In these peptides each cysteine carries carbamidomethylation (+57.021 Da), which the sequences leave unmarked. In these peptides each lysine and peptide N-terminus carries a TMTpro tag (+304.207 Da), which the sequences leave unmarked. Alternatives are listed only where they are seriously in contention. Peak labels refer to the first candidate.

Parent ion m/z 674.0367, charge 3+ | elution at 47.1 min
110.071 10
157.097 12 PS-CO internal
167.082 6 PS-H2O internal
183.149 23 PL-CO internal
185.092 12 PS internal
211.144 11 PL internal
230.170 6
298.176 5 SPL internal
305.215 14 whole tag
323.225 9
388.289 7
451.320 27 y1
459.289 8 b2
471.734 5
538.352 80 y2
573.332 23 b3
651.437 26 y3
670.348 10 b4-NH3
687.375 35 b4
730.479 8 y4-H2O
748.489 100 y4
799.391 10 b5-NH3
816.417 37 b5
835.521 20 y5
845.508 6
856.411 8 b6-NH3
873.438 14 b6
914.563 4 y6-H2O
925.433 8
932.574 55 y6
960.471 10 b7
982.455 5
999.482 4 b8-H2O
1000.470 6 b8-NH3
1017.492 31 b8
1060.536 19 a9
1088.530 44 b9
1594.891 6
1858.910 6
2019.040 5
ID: PGNNEGSGAPSPLSK
Confidence in the match: 0.99
Modified residues: only the fixed ones | Formula: C74[13C]14H144N20[15N]4O29 | Calculated mass: 2019.0882 Da | Matched intensity: 90% | Cleavages seen: 13 of 14 | Protein's organism: Rattus norvegicus | Order taken from the database: P1-G2

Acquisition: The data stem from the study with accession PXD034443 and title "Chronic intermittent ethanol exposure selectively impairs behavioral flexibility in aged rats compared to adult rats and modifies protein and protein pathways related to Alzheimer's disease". Organism: Rattus norvegicus. The sample: material: hippocampus; time: aged (70 weeks old at start); tmt mix: ethanol gavage and water gavage rats; fraction: 2. Protease for the digest: trypsin. Measurements were performed with Q Exactive HF as the instrument.